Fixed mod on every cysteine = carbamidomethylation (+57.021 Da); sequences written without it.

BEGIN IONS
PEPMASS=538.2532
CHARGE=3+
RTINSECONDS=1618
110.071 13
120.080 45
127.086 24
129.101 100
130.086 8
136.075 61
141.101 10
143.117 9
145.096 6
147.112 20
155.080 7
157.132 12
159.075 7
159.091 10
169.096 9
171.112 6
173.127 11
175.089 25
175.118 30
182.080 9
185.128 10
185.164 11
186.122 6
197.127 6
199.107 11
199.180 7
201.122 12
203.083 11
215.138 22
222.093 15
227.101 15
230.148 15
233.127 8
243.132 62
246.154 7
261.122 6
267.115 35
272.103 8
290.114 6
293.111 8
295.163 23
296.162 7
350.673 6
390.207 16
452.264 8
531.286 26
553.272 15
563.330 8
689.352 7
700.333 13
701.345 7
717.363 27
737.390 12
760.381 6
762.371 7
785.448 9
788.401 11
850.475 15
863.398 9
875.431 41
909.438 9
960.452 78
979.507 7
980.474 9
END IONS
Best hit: MYETKPYFYGTGR, probability 0.99
Modifications: none | Molecular formula: C75H105N17O21S | Calculated mass: 1611.7392 Da | Precursor error: -0.9 ppm | Explained intensity: 28% | Backbone bonds with an ion: 6 of 12 | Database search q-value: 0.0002 | Observed mass: 1611.738 Da
Interpreted peaks: 120.080: immonium F, 136.075: immonium Y, 175.118: y1, 267.115: a2, 350.673: y6^2+, 390.207: y4, 553.272: y5, 700.333: y6, 863.398: y7, 960.452: y8

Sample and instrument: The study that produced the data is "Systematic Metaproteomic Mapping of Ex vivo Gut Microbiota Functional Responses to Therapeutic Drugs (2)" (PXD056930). Experimental condition: organism: human gut metagenome; material: feces (ex vivo cultured gut microbiota). Cleaved with trypsin. For these measurements the instrument was Orbitrap Exploris 480 and fragmentation was done by HCD.